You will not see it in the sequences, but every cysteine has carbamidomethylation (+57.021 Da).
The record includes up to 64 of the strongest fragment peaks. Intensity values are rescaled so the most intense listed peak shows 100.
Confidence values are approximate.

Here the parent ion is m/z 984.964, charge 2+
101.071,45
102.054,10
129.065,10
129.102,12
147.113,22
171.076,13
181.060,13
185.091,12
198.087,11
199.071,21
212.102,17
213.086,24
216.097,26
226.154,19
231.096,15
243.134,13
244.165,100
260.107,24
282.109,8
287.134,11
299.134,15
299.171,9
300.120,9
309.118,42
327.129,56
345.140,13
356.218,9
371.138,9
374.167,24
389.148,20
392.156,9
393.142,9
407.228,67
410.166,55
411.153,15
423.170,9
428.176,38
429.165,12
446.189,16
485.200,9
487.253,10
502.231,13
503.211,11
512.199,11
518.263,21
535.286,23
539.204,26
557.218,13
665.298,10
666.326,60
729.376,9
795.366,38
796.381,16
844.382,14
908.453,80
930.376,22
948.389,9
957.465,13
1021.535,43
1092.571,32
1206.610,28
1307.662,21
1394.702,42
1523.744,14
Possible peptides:
* ESQTESTNAILEMQYPK 0.99
Molecular formula: C83H133N21O32S; Calculated monoisotopic mass: 1967.9146 Da; Share of listed intensity explained: 75%
Peak annotations: imm(Q) 101.071 | a1 102.054 | y1-H2O 129.102 | y1 147.113 | internal-SQ-H2O 198.087 | b2-H2O 199.071 | internal-TE-H2O 213.086 | internal-SQ 216.097 | y2-H2O 226.154 | internal-TE 231.096 | internal-LE 243.134 | y2 244.165 | internal-MQ 260.107 | internal-TNA 287.134 | internal-NAI 299.171 | b3-H2O 327.129 | b3 345.140 | internal-ILE 356.218 | internal-EMQ-H2O 371.138 | internal-STNA 374.167 | internal-EMQ 389.148 | y3 407.228 | internal-MQY 423.170 | b4-H2O 428.176 | b4-NH3 429.165 | b4 446.189 | internal-LEMQ 502.231 | y4-NH3 518.263 | y4 535.286 | b5-H2O 557.218 | y5 666.326 | y6 795.366 | y7 908.453 | b9-H2O 930.376 | b9 948.389 | y8 1021.535 | y9 1092.571 | y10 1206.610 | y11 1307.662 | y12 1394.702 | y13 1523.744

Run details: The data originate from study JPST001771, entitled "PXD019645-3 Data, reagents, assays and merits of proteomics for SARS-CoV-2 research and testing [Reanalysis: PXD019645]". The study provides deep proteomes of cell line models used in SARS-CoV-2 research (Calu-3, Caco-2, ACE2-transfected A549, Vero E6) and follows proteome changes upon SARS-CoV-2 infection of Vero E6 cells. It also builds spectral libraries for DIA and PRM assays of viral proteins. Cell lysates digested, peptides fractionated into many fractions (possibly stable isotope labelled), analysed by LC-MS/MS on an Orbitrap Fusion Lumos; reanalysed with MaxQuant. Sample details: material: cells. Cleavage enzyme: trypsin. Measurements were performed with Orbitrap Fusion Lumos as the instrument.